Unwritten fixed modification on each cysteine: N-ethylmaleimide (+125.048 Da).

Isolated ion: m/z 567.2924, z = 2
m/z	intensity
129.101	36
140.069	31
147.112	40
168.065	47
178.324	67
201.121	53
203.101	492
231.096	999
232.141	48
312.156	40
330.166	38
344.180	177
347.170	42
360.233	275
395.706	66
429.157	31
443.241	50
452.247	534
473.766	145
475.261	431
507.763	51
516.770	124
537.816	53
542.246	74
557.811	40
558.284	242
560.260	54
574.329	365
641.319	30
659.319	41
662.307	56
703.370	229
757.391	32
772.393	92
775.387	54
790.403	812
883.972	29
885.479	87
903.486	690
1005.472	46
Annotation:
129.10: y1-H2O
147.11: y1
201.12: int LS
203.10: a2
231.10: b2
312.16: int ELS-H2O
330.17: int ELS
344.18: b3
360.23: y3
395.71: y7^2
443.24: y8-H2O^2
452.25: y8^2
475.26: y4
507.76: y9-H2O^2
516.77: y9^2
542.25: b5-H2O
558.28: precursor-H2O^2
560.26: b5
574.33: y5
641.32: b6-H2O
659.32: b6
703.37: y6
772.39: y7-H2O
790.40: y7
885.48: y8-H2O
903.49: y8
Peptide: TELSEVN[Deamidated]GRK
Match probability: 0.99
Next best: none close
Mods: deamidation on N7; Error: -1.9 ppm; Backbone bonds with an ion: 8 of 9; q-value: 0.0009; Protein's organism: Rhodotorula toruloides; Neutral mass: 1132.570 Da; Stretches of unproven order: G8-R9

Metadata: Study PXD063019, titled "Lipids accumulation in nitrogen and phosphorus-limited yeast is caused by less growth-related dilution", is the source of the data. The study's record names Yarrowia lipolytica and Rhodotorula toruloides. Sample conditions: strain: IFO0880; material: cells; method: label-free data-dependent acquisition, Orbitrap Fusion Lumos. The enzyme used for digestion was trypsin. Fragmented using HCD.